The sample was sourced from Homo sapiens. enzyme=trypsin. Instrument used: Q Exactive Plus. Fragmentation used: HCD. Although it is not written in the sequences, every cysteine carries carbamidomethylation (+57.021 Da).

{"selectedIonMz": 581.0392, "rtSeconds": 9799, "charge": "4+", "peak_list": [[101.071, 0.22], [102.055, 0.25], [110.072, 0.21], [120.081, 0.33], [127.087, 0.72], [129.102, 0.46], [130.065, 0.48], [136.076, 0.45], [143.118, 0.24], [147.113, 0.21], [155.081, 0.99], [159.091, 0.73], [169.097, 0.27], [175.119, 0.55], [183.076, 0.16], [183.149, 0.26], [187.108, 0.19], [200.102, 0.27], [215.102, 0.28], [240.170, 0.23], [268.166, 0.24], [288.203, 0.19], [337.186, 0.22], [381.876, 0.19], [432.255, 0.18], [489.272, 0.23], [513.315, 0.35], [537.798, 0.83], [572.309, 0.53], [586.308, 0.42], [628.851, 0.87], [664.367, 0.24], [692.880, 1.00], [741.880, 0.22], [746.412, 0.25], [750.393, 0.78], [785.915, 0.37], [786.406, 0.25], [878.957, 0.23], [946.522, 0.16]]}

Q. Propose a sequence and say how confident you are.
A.
- GPIAQWADGAIS(ph)PNGHRPQLR	0.99

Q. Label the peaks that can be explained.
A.
175.119: y1
288.203: y2
513.315: y4
432.255: y7++
489.272: y8++
537.798: y9++
155.081: b2
268.166: b3
572.309: y10-H3PO4++
628.851: y11-H3PO4++
664.367: y12-H3PO4++
692.880: y13-H3PO4++
750.393: y14-H3PO4++
785.915: y15-H3PO4++
878.957: y16-H3PO4++
127.087: a2
240.170: a3
200.102: internal AQ
101.071: Q immonium
110.072: H immonium
159.091: W immonium

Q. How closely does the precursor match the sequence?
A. The expected m/z is 581.0379, making the error +2.2 ppm.

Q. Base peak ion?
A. For m/z 692.880, the assignment is y13-H3PO4++: the last 13 residues (GAISPNGHRPQLR), charge 2+ after loss of phosphoric acid.

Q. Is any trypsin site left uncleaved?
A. Missed cleavages: none.

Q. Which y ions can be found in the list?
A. y1, y2, y4, y7, y8 and y9.